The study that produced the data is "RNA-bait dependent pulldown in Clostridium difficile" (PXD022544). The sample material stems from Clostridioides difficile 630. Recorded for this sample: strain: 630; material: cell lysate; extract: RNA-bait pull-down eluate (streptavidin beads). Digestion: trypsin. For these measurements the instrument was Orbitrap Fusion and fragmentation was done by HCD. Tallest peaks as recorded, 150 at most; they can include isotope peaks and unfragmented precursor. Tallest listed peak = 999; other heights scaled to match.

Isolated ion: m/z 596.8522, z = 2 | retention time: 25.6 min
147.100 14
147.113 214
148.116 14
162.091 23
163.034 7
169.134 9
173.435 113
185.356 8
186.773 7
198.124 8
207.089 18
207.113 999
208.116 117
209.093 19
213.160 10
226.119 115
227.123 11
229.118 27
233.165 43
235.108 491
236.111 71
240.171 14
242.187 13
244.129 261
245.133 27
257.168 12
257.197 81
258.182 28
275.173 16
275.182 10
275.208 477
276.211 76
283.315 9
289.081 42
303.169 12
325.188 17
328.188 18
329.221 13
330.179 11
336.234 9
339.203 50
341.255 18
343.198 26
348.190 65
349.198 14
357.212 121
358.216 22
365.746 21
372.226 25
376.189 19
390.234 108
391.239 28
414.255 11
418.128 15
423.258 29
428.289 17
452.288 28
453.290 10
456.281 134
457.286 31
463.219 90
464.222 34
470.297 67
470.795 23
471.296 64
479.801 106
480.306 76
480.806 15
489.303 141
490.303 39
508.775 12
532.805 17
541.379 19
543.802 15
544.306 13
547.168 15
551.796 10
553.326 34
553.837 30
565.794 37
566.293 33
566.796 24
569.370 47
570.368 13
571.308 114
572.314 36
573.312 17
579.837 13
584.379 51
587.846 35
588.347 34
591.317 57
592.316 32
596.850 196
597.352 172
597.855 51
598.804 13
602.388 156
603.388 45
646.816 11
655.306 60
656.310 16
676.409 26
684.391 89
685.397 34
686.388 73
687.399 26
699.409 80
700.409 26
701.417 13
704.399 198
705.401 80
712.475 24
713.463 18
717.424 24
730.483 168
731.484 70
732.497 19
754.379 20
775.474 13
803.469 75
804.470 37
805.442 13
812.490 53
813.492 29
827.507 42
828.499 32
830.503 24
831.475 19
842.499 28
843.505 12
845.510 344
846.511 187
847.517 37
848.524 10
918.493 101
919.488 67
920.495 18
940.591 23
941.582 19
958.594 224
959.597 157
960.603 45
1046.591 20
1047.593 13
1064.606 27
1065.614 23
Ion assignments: 147.113 [y1], 148.116 [y1 M+1], 207.113 [a2], 208.116 [a2 M+1], 213.160 [internal IV], 229.118 [internal ID], 235.108 [b2], 236.111 [b2 M+1], 242.187 [internal KI], 244.129 [internal DK], 245.133 [internal DK M+1], 257.197 [y2-18], 258.182 [y2-17], 275.208 [y2], 276.211 [y2 M+1], 328.188 [internal IVD], 330.179 [b3-18], 341.255 [internal KIV], 343.198 [internal VDK], 348.190 [b3], 357.212 [internal IDK], 358.216 [internal IDK M+1], 365.746 [y6^2], 372.226 [y3-18], 376.189 [internal FID], 390.234 [y3], 391.239 [y3 M+1], 414.255 [y7-18^2], 423.258 [y7^2], 456.281 [internal DKIV], 457.286 [internal DKIV M+1], 463.219 [b4], 464.222 [b4 M+1], 470.297 [internal IDKI], 471.296 [y4-18], 479.801 [y8^2], 480.306 [y8^2 M+1], 480.806 [y8^2 M+2], 489.303 [y4], 490.303 [y4 M+1], 584.379 [y5-18], 587.846 [p-18^2], 588.347 [p-18^2 M+1], 591.317 [b5], 592.316 [b5 M+1], 596.850 [p^2], 597.352 [p^2 M+1], 597.855 [p^2 M+2], 602.388 [y5], 603.388 [y5 M+1], 686.388 [b6-18], 704.399 [b6], 705.401 [b6 M+1], 712.475 [y6-18], 713.463 [y6-17], 730.483 [y6], 731.484 [y6 M+1], 775.474 [a7], 803.469 [b7], 804.470 [b7 M+1], 827.507 [y7-18], 845.510 [y7], 846.511 [y7 M+1], 847.517 [y7 M+2], 848.524 [y7 M+3], 918.493 [b8], 919.488 [b8 M+1], 920.495 [b8 M+2], 940.591 [y8-18], 958.594 [y8], 959.597 [y8 M+1], 960.603 [y8 M+2], 1046.591 [b9], 1047.593 [b9 M+1]
Likeliest peptide: SFIDKIVDKK (confidence 0.99)
Mods: none
Precursor mass error: +3.0 ppm
Explained intensity: 79%
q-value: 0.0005
Protein: Cell shape-determining protein MreB (mreB1, Q18CM0)
Taxon: Clostridioides difficile
Precursor neutral mass: 1191.690 Da